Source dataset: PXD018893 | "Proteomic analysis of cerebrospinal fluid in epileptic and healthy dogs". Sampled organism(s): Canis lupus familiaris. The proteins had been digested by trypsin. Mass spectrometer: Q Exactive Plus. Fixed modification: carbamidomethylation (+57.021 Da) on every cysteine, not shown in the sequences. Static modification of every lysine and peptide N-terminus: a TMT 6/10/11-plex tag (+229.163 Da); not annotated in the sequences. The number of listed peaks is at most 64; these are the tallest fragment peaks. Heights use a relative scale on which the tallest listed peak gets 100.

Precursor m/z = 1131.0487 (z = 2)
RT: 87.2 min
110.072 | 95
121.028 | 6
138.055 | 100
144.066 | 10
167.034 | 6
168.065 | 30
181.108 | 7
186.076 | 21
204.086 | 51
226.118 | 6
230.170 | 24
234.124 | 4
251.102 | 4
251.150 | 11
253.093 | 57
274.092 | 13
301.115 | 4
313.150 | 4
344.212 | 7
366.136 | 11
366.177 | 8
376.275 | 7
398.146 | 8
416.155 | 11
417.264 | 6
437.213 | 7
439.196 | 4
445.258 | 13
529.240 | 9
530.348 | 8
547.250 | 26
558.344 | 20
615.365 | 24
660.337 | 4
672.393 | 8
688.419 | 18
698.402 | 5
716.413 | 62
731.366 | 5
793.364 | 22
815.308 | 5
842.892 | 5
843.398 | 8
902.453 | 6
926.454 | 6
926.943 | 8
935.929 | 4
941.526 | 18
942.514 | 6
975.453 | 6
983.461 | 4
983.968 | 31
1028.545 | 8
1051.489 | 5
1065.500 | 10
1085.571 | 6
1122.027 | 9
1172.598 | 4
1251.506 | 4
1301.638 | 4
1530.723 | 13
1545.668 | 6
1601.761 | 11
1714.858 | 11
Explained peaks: y4 547.250, y5 +L 660.337, y6 +A 731.366, y14 1545.668, b2 +GG 344.212, b3 +T 445.258, b4 +L 558.344, b5 +G 615.365, b6 +T 716.413, b8 +PQ 941.526, b9 +S 1028.545, b10 +G 1085.571, b11 +S 1172.598, b12 +E 1301.638, b14 +ND 1530.723, b15 +A 1601.761, b16 +L 1714.858, b17(2+) +H 926.454, b18(2+) +D 983.968, b19(2+) +Y 1065.500, y4-H2O 529.240, b6-H2O 698.402, b18-NH3(2+) 975.453, a3 417.264, a4 530.348, a6 688.419, parent-H2O(2+) 1122.027, internal PQ 226.118, internal LH 251.150, internal HD 253.093, internal NDA 301.115, internal PQS 313.150, internal LHD 366.177, internal HDY 416.155, internal DALH 437.213, immonium H 110.072, cleaved tag 230.170
Candidate: GGTLGTPQSGSENDALHDYL [99%]
Mods: only the fixed ones; Elemental formula: C93[13C]4H150N25[15N]O36; Theoretical neutral mass: 2260.0811 Da; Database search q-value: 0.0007; Protein match: C-type lectin domain family 3 member B (CLEC3B, A0A8C0N269); Protein's organism: Canis lupus